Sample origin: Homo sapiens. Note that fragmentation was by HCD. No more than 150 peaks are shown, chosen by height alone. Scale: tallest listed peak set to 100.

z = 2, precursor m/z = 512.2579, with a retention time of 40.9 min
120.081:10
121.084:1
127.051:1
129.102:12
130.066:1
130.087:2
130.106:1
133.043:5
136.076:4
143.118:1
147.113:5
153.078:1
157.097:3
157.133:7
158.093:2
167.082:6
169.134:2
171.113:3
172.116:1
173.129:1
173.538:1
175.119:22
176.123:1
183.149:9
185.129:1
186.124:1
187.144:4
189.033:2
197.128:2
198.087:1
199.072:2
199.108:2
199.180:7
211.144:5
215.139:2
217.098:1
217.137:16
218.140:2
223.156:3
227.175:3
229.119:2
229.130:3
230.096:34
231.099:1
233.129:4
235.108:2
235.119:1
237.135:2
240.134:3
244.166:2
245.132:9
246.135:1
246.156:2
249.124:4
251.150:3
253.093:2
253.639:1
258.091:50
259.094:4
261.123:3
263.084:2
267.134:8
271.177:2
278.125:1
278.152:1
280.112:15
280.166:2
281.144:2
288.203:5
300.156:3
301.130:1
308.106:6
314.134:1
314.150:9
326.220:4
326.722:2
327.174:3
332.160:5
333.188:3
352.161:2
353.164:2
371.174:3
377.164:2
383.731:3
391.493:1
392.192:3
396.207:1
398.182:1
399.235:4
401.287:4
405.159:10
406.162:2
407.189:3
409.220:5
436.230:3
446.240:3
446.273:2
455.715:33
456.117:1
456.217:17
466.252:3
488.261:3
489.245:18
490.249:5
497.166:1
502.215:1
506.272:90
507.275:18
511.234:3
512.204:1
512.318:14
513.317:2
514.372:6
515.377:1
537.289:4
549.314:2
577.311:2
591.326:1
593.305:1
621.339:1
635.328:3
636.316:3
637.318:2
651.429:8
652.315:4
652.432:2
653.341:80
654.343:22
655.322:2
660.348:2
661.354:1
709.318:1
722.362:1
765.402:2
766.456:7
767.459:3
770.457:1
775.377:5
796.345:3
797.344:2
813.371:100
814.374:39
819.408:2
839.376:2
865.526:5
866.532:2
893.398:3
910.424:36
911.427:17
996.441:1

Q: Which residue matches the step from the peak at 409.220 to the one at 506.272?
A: The gap is 97.052, which matches proline (P), residue mass 97.053.

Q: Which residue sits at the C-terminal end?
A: Arginine, written R.

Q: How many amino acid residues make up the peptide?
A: It contains 8 residues.

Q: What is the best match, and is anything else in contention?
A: IPC[Carbamidomethyl]FPYAR (prob. 99%)

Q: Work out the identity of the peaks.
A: 120.08 immonium F, 121.08 immonium F iso1, 133.04 immonium C(cam), 136.08 immonium Y, 158.09 y1-NH3+, 175.12 y1+, 176.12 y1+ iso1, 183.15 a2+, 211.14 b2+, 229.13 y2-NH3+, 230.10 PC[Carbamidomethyl]-CO internal, 231.10 PC[Carbamidomethyl]-CO internal iso1, 233.13 PY-CO internal, 235.11 YA internal, 246.16 y2+, 253.64 y4++, 258.09 PC[Carbamidomethyl] internal, 259.09 PC[Carbamidomethyl] internal iso1, 261.12 PY internal, 280.11 C[Carbamidomethyl]F-CO internal, 308.11 C[Carbamidomethyl]F internal, 327.17 y5++, 332.16 PYA internal, 353.16 b3-H2O+, 371.17 b3+, 392.19 y3-NH3+, 405.16 PC[Carbamidomethyl]F internal, 406.16 PC[Carbamidomethyl]F internal iso1, 407.19 y6++, 409.22 y3+, 455.72 y7++, 456.22 y7++ iso1, 488.26 y4-H2O+, 489.25 y4-NH3+, 490.25 y4-NH3+ iso1, 502.22 PC[Carbamidomethyl]FP internal, 506.27 y4+, 507.28 y4+ iso1, 636.32 y5-NH3+, 637.32 y5-NH3+ iso1, 653.34 y5+, 654.34 y5+ iso1, 796.35 y6-NH3+, 797.34 y6-NH3+ iso1, 813.37 y6+, 814.37 y6+ iso1, 893.40 y7-NH3+, 910.42 y7+, 911.43 y7+ iso1